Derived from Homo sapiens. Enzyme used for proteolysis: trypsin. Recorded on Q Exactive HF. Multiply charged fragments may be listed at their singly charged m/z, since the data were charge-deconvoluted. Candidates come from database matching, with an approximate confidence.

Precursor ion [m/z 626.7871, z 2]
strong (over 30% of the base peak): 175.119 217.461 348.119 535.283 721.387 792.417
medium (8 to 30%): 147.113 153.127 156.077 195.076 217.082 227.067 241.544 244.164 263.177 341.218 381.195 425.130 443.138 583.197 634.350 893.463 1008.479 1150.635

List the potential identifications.
EDDTASVSTATR (prob. 99%)

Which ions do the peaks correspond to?
175.119  y1
217.082  a2
227.067  b2-H2O
443.138  b4-H2O
535.283  y5
634.350  y6
721.387  y7
792.417  y8
893.463  y9
1008.479  y10

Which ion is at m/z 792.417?
The ion at m/z 792.417 is y8, corresponding to the last 8 residues (ASVSTATR), charge 1+.

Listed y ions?
y1, y5, y6, y7, y8, y9 and y10.

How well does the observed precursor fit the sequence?
Computed m/z 626.7862, giving +1.4 ppm error.

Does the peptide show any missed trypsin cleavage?
Missed cleavages: none.